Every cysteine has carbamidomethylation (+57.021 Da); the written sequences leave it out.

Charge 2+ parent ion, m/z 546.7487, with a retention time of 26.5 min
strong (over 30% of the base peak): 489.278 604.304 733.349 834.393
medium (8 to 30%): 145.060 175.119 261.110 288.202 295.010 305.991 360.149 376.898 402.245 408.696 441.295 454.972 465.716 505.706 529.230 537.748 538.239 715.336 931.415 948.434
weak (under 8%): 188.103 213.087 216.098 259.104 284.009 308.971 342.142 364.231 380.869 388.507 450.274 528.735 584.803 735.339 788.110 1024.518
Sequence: GSNTEDSNLR (0.99)
Chemical formula: C41H69N15O20
Matched intensity: 72%
Taxon: Homo sapiens
Interpreted peaks: 145.060 (b2), 175.119 (y1), 188.103 (int. NT-CO), 216.098 (int. NT), 259.104 (b3), 288.202 (y2), 342.142 (b4-H2O), 360.149 (b4), 402.245 (y3), 408.696 (y7-H2O++), 465.716 (y8-H2O++), 489.278 (y4), 537.748 (prec-H2O++), 538.239 (prec-NH3++), 604.304 (y5), 715.336 (y6-H2O), 733.349 (y6), 834.393 (y7), 931.415 (y8-NH3), 948.434 (y8)

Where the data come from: The sample is from Homo sapiens. The experiment used HCD for fragmentation.